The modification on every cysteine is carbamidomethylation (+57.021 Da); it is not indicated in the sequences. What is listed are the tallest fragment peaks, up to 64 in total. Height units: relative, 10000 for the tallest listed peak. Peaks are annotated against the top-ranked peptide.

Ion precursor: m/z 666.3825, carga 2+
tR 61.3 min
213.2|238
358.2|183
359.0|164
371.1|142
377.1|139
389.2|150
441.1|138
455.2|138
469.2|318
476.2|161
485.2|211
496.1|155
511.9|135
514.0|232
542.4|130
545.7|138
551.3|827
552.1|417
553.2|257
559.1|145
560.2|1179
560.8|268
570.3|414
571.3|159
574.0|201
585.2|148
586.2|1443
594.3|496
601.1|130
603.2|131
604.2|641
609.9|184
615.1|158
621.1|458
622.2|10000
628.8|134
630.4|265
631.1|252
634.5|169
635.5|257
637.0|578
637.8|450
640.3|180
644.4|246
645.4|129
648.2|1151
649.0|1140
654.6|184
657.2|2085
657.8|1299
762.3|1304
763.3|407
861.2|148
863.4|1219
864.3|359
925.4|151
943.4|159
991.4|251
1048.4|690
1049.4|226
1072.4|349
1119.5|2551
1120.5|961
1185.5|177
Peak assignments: y10 1119.5; prec-H2O²⁺ 657.2; y6 762.3; y7 863.4; y10²⁺ 560.2; y5-NH3 648.2; y10 iso1 1120.5; y10-H2O²⁺ 551.3; y9 1048.4; b6 570.3; y7 iso1 864.3; b10 1072.4; b5 469.2; y8 991.4; b2 213.2; y9 iso1 1049.4; b6 iso1 571.3; b9 943.4
What it could be:
1. IVAGQTPLYEIK | 0.99
Precursor mass error: +0.6 ppm; Intensity explained: 38%; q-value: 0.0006; Measured neutral mass: 1330.750 Da; Residues the ladder does not order: I1-V2, P7-Y9, I11-K12

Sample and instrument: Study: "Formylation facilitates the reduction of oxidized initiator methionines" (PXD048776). Origin (species): Escherichia coli. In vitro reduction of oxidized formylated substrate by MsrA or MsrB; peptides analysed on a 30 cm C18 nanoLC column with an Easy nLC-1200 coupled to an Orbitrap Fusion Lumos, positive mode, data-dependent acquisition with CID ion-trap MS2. Experimental condition: method: C18 nanoLC, Orbitrap Fusion Lumos, positive mode, DDA CID. Proteins were cut into peptides with trypsin. Fragmentation = CID. Low-resolution MS/MS; allow 0.5 m/z on fragment masses.